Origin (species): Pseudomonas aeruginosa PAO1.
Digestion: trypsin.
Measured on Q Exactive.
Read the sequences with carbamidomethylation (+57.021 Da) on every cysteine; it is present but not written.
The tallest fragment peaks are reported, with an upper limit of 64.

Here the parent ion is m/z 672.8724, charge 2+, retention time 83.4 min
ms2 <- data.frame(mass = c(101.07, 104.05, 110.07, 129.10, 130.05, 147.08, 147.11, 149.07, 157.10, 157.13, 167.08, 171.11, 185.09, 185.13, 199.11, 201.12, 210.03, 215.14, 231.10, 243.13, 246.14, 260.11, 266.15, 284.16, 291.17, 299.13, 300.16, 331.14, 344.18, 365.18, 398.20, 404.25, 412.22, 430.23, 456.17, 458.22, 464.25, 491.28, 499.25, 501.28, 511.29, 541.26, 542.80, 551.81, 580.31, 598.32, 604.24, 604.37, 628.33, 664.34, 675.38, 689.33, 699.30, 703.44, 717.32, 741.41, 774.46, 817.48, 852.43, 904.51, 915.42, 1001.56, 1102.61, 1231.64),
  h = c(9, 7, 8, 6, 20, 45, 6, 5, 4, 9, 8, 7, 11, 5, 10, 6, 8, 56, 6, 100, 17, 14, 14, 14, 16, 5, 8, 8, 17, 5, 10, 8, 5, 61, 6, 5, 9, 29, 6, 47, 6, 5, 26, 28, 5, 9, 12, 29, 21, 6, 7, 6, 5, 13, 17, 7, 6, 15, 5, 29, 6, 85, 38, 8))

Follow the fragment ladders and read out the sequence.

Precursor m/z = 672.8724, charge = 2+, neutral mass = 1343.730 Da.

y series read C-terminus first; origin at water plus a proton (19.018):
y1 147.11: +128.09 = K
y3 291.17: +144.06 = a gap that could be G + S
y4 404.25: +113.08 = L/I
y5 491.28: +87.03 = S
y6 604.37: +113.09 = L/I
y7 703.44: +99.07 = V
y8 817.48: +114.04 = N
y9 904.51: +87.03 = S
y10 1001.56: +97.05 = P
y11 1102.61: +101.05 = T
y12 1231.64: +129.03 = E
Taking the last y ion from MH+ leaves 113.10 = L/I

b series | from N-terminus | start H+ (1.007):
b2 243.13: +242.12 = a gap that could be E + L/I, or K + N
b3 344.18: +101.05 = T

These steps get as far as LETPSNVLSL{144.06}K, leaving the gaps open. I and L are not distinguished.

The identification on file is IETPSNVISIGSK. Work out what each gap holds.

144.06: GS, 144.053 by calculation
Whole peptide: calculated 1343.730 Da, measured 1343.730.

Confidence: 99%
Peak identities: {"129.10": "y1-H2O", "147.11": "y1", "157.10": "PS-CO internal", "167.08": "PS-H2O internal", "171.11": "IG internal", "185.09": "PS internal", "199.11": "TP internal", "201.12": "IS internal", "215.14": "a2", "231.10": "ET internal", "243.13": "b2", "291.17": "y3", "299.13": "PSN internal", "344.18": "b3", "398.20": "PSNV internal", "404.25": "y4", "491.28": "y5", "501.28": "y10 2+", "511.29": "PSNVI internal", "542.80": "y11-H2O 2+", "551.81": "y11 2+", "598.32": "PSNVIS internal", "604.37": "y6", "703.44": "y7", "817.48": "y8", "904.51": "y9", "1001.56": "y10", "1102.61": "y11", "1231.64": "y12"}
Likely also present: MQASGEIPTPSVQ [z=2] - y1 147.08, y2 246.14, b2 260.11, b3 331.14, y4 430.23, b6 604.24, y6 628.33, b7 717.32, y7 741.41, b9 915.42